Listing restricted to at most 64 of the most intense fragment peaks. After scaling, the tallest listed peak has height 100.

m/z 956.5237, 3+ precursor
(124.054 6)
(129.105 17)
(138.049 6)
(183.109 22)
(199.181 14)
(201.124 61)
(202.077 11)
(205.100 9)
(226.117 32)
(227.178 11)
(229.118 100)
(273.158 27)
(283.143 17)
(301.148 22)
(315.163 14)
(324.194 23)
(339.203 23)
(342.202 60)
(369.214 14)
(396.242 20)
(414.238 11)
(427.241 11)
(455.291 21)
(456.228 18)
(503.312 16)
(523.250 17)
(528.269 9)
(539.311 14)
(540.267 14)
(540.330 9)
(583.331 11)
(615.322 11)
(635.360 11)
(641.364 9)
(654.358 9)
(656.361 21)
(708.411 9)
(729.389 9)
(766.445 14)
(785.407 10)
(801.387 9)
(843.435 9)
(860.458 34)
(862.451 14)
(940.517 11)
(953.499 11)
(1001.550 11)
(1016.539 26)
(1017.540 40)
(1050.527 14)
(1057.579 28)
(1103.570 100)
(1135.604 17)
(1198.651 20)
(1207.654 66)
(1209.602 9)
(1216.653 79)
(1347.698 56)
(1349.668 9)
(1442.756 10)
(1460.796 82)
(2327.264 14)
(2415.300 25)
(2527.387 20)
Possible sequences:
  EVILSGGVINSPQLLMLSGVGNADDLKK - 0.90
Calculated monoisotopic mass: 2866.5474 Da; Cleavages seen: 9 of 27; Species: Sus scrofa; Neutral mass: 2866.549 Da; Order taken from the database: E1-V2, S5-G7, V8-L15, G19-V20, G21-K28
Assigned peaks:
(124.054 6) <unknown>
(129.105 17) <unknown>
(138.049 6) <unknown>
(183.109 22) <unknown>
(199.181 14) <internal-IL-CO>
(201.124 61) <a2>
(202.077 11) <unknown>
(205.100 9) <unknown>
(226.117 32) <internal-PQ>
(227.178 11) <internal-IL>
(229.118 100) <b2>
(273.158 27) <unknown>
(283.143 17) <unknown>
(301.148 22) <unknown>
(315.163 14) <unknown>
(324.194 23) <b3-H2O>
(339.203 23) <internal-PQL>
(342.202 60) <b3>
(369.214 14) <unknown>
(396.242 20) <unknown>
(414.238 11) <internal-VINS>
(427.241 11) <unknown>
(455.291 21) <b4>
(456.228 18) <unknown>
(503.312 16) <unknown>
(523.250 17) <unknown>
(528.269 9) <unknown>
(539.311 14) <unknown>
(540.267 14) <unknown>
(540.330 9) <unknown>
(583.331 11) <internal-PQLLM>
(615.322 11) <unknown>
(635.360 11) <unknown>
(641.364 9) <unknown>
(654.358 9) <unknown>
(656.361 21) <b7>
(708.411 9) <unknown>
(729.389 9) <unknown>
(766.445 14) <unknown>
(785.407 10) <y7-H2O>
(801.387 9) <unknown>
(843.435 9) <unknown>
(860.458 34) <y8>
(862.451 14) <unknown>
(940.517 11) <unknown>
(953.499 11) <unknown>
(1001.550 11) <unknown>
(1016.539 26) <y10>
(1017.540 40) <unknown>
(1050.527 14) <unknown>
(1057.579 28) <unknown>
(1103.570 100) <y11>
(1135.604 17) <unknown>
(1198.651 20) <y12-H2O>
(1207.654 66) <unknown>
(1209.602 9) <unknown>
(1216.653 79) <y12>
(1347.698 56) <y13>
(1349.668 9) <unknown>
(1442.756 10) <y14-H2O>
(1460.796 82) <unknown>
(2327.264 14) <unknown>
(2415.300 25) <unknown>
(2527.387 20) <unknown>

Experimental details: Sample species: Sus scrofa domesticus. Digestion: trypsin. Instrument = TripleTOF 5600.